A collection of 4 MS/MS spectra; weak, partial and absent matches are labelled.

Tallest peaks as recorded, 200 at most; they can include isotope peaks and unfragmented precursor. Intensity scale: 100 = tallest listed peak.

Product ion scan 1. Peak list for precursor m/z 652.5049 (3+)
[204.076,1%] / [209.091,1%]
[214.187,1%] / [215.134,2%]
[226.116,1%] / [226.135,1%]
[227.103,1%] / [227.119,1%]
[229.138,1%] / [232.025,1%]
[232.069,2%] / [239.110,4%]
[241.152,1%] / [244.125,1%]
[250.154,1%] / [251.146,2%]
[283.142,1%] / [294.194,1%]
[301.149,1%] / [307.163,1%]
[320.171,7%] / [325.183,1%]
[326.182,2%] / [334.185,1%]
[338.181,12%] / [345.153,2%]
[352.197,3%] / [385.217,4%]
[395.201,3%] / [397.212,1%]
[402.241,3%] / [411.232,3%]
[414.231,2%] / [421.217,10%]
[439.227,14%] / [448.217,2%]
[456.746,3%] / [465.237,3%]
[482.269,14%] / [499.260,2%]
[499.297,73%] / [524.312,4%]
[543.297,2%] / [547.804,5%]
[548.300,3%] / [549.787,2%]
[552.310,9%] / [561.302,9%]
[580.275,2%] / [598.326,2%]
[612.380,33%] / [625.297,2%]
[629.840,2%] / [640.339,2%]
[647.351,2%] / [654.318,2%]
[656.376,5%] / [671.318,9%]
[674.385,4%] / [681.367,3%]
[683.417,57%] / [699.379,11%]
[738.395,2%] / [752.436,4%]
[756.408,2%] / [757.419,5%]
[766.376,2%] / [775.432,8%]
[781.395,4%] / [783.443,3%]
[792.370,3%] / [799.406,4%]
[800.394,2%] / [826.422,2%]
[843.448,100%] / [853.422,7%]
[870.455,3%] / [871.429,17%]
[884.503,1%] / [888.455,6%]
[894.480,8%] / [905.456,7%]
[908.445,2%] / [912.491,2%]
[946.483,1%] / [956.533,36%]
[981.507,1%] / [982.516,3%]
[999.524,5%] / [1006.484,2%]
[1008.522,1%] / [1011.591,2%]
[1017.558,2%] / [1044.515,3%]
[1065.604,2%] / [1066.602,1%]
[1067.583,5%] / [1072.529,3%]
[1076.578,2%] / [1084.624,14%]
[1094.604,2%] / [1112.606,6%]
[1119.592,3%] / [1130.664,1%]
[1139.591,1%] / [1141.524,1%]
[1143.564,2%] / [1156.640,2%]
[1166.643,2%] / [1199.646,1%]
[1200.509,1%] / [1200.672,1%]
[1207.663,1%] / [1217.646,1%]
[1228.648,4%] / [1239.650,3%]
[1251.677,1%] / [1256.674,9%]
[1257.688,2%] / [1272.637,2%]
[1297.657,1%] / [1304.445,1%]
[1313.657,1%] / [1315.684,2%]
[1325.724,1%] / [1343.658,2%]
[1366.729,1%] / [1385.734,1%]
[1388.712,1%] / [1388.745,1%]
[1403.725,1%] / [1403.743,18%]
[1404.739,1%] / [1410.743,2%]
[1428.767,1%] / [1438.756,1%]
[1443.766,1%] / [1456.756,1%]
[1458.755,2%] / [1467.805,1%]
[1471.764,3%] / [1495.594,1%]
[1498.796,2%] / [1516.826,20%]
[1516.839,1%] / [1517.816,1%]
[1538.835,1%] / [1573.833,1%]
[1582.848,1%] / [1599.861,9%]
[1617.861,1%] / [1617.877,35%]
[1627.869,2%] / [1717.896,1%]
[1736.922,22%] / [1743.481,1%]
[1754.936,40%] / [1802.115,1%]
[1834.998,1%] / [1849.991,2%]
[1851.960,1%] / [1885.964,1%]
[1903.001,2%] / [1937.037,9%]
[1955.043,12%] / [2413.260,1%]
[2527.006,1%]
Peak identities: nothing assigned
Match: none found

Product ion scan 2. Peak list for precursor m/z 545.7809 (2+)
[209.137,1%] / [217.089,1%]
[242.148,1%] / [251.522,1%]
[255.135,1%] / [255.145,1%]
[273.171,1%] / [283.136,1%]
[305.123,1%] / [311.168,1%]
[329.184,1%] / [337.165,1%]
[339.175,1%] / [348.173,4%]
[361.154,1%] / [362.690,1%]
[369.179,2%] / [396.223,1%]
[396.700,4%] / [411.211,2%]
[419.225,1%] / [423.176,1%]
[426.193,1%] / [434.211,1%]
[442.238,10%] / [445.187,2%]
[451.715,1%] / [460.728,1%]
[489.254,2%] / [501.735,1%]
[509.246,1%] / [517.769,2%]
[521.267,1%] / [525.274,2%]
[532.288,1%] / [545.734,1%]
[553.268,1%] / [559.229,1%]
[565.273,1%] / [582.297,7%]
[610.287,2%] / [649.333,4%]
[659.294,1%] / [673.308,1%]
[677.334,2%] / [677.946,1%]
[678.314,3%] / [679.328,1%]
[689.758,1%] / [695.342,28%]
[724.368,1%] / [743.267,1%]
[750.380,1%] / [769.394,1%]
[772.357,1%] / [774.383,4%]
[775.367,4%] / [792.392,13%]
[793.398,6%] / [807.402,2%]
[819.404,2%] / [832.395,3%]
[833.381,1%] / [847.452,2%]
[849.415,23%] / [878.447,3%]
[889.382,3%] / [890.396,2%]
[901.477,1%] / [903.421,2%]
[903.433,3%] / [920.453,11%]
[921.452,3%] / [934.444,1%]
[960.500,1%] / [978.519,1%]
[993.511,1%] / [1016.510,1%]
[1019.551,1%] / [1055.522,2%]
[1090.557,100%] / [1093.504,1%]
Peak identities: nothing assigned
Match: not identified

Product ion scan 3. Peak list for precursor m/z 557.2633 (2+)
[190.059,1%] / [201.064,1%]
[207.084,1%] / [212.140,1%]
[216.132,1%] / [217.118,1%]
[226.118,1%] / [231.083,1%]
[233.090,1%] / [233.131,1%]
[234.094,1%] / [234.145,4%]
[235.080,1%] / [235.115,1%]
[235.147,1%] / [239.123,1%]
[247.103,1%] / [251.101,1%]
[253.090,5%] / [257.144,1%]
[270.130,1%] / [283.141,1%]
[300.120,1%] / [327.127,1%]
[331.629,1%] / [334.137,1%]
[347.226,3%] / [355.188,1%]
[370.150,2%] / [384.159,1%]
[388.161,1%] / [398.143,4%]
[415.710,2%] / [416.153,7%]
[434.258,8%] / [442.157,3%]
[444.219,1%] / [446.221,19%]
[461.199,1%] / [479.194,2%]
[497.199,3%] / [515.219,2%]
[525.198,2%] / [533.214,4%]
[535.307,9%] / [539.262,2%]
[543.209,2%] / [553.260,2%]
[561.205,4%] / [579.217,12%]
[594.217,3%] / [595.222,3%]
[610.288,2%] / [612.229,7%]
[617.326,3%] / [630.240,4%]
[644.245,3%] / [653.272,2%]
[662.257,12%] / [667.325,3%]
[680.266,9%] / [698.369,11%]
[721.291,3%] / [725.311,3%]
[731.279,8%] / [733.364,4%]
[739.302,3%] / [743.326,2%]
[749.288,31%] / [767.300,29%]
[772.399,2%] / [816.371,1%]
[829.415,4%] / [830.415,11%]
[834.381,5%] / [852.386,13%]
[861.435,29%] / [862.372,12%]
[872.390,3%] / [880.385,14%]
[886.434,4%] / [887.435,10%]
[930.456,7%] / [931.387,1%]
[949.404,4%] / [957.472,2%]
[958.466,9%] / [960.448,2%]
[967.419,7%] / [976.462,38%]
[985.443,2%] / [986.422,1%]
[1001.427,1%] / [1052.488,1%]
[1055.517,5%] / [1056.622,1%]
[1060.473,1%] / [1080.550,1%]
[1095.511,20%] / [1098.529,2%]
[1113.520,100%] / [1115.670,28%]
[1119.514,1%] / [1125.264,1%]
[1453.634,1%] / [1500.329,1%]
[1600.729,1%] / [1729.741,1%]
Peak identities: 1113.520 [p], 749.288 [b_7-18], 767.300 [b_7], 880.385 [b_8], 852.386 [a_8], 862.372 [b_8-18], 662.257 [b_6-18], 680.266 [b_6], 434.258 [y_4], 967.419 [b_9], 949.404 [b_9-18], 234.145 [y_2], 739.302 [a_7], 347.226 [y_3], 235.147 [y_2 M+1], 216.132 [y_2-18], 217.118 [y_2-17]
Match: GVNYDMSLSK (prob. 0.25)

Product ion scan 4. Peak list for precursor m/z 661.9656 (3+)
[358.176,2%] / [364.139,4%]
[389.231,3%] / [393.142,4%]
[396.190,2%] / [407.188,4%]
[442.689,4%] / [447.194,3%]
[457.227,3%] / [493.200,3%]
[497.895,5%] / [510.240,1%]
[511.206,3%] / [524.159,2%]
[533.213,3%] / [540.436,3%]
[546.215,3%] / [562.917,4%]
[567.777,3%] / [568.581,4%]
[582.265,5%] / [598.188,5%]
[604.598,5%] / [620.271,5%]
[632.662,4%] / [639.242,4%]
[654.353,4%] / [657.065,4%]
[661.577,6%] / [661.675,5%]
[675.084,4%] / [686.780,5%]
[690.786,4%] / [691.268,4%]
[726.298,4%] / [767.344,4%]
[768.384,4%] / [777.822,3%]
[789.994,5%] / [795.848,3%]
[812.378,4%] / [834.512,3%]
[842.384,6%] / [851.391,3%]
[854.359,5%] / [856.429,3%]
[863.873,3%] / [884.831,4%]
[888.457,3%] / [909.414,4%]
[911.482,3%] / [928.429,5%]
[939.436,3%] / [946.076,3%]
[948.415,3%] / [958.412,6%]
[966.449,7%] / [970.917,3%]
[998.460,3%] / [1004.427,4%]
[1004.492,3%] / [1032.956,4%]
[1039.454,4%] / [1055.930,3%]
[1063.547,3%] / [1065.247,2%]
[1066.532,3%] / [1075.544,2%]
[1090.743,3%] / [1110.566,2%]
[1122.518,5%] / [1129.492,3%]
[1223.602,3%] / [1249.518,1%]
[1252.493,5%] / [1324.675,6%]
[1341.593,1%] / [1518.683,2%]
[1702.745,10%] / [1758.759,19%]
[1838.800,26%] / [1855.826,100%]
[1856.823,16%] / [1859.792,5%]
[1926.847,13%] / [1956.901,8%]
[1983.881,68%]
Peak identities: nothing assigned
Match: unidentified

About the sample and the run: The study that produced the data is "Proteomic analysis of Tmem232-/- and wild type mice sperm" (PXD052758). Species sampled: Mus musculus. Digestion was done with trypsin. Acquisition was done on timsTOF Pro. Fragments with a clear isotope pattern were recalculated as singly charged ions.